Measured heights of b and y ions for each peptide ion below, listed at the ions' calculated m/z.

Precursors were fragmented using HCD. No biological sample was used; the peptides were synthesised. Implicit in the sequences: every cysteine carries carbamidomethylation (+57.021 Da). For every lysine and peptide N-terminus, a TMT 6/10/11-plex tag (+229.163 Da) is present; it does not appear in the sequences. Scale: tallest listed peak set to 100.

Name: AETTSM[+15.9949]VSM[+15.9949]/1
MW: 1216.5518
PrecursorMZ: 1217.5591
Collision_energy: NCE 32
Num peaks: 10
166.0532 4 y1
253.0853 7 y2
301.2073 28 b1
430.2499 55 b2
531.2976 49 b3
632.3453 71 b4
719.3773 100 b5
866.4127 86 b6
965.4811 68 b7
1052.5132 36 b8

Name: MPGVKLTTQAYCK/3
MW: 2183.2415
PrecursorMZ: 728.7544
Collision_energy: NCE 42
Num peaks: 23
361.2107 100 b1
376.2757 36 y1
458.2635 3 b2
486.3093 15 b5^2
515.2849 12 b3
536.3064 38 y2
542.8513 9 b6^2
593.3751 7 b7^2
607.3260 2 y8^2
614.3533 9 b4
643.8990 5 b8^2
699.3697 21 y3
707.9282 11 b9^2
743.4468 6 b10^2
770.4068 18 y4
785.9550 4 y9^2
835.4892 3 y10^2
863.9999 2 y11^2
912.5263 15 y12^2
971.6112 4 b5
999.5131 8 y6
1100.5608 10 y7
1213.6448 6 y8

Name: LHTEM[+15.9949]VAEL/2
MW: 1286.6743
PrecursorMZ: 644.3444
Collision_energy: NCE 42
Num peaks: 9
132.1019 6 y1
343.2543 23 b1
355.7054 94 b4^2
429.2231 100 b5^2
478.7573 4 b6^2
480.3132 39 b2
581.3608 10 b3
710.4034 23 b4
857.4388 5 b5

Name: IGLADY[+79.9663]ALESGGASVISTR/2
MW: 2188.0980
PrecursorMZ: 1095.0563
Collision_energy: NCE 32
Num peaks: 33
175.1190 33 y1
276.1666 13 y2
343.2543 92 b1
363.1987 44 y3
400.2757 48 b2
476.2827 26 y4
513.3598 63 b3
575.3511 10 y5
584.3969 43 b4
662.3832 17 y6
699.4238 100 b5
733.4203 7 y7
790.4418 10 y8
847.4632 21 y9
934.4952 56 y10
942.4535 14 b6
1013.4906 22 b7
1063.5378 29 y11
1126.5747 20 b8
1176.6219 16 y12
1247.6591 12 y13
1255.6173 27 b9
1342.6493 5 b10
1399.6708 3 b11
1490.6887 30 y14
1527.7294 6 b13
1605.7156 12 y15
1614.7614 2 b14
1676.7527 17 y16
1713.8298 2 b15
1789.8368 5 y17
1826.9138 5 b16
1846.8583 20 y18

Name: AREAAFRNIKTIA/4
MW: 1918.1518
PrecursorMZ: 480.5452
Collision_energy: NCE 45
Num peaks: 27
203.1390 22 y2
229.1579 100 b2^2
293.6791 31 b3^2
301.2073 56 b1
329.1977 22 b4^2
344.5364 44 b7^3
364.7163 72 b5^2
382.5508 33 b8^3
420.2455 17 b9^3
438.2505 72 b6^2
444.7894 8 y6^2
445.2766 8 y10^3
457.3084 8 b2
488.2908 8 y11^3
516.3010 36 b7^2
540.3245 8 y12^3
573.3225 22 b8^2
586.3510 8 b3
596.3742 22 y8^2
629.8645 89 b9^2
631.8928 25 y9^2
661.4446 25 y4
667.4113 19 y10^2
728.4252 17 b5
731.9326 19 y11^2
875.4937 14 b6
1258.7218 11 b9

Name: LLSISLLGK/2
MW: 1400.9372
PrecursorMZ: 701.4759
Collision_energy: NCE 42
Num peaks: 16
343.2543 100 b1
376.2757 52 y1
433.2972 70 y2
456.3383 51 b2
543.3704 71 b3
546.3813 52 y3
656.4544 23 b4
659.4653 22 y4
743.4865 56 b5
746.4974 42 y5
856.5705 20 b6
859.5814 17 y6
946.6135 24 y7
969.6546 16 b7
1026.6760 4 b8
1059.6975 19 y8

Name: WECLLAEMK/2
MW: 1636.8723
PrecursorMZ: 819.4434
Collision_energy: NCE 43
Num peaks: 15
376.2757 53 y1
416.2495 69 b1
507.3162 45 y2
545.2921 86 b2
636.3588 20 y3
705.3228 100 b3
707.3959 25 y4
818.4068 52 b4
820.4800 11 y5
931.4909 29 b5
933.5640 4 y6
1002.5280 13 b6
1093.5947 3 y7
1131.5706 6 b7
1222.6373 2 y8

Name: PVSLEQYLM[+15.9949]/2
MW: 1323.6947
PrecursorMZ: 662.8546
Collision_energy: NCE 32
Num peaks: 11
166.0532 45 y1
279.1373 28 y2
426.2914 7 b2
442.2006 4 y3
513.3234 10 b3
570.2592 1 y4
626.4075 24 b4
755.4501 31 b5
883.5087 100 b6
1046.5720 63 b7
1159.6560 20 b8

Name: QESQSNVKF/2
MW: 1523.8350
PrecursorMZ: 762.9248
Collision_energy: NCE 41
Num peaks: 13
358.2288 77 b1
487.2714 42 b2
523.3442 60 y2
574.3034 32 b3
622.4125 20 y3
680.3853 19 b8^2
702.3620 44 b4
736.4555 22 y4
789.3940 24 b5
823.4875 21 y5
903.4370 100 b6
1002.5054 45 b7
1038.5781 27 y7

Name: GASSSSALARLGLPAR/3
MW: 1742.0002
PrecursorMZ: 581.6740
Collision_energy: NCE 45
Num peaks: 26
172.1080 2 y3^2
175.1190 100 y1
246.1561 5 y2
287.1917 11 b1
343.2088 21 y3
358.2288 9 b2
445.2608 13 b3
456.2929 4 y4
483.8140 2 y9^2
513.3143 23 y5
532.2928 15 b4
559.3118 9 b10^2
606.3646 3 y12^2
619.3249 19 b5
626.3984 24 y6
644.3646 22 b12^2
649.8806 3 y13^2
693.3966 6 y14^2
700.9066 8 b13^2
706.3569 31 b6
728.9152 3 y15^2
777.3940 30 b7
784.9515 6 b15^2
890.4781 9 b8
961.5152 6 b9
1385.7859 4 y14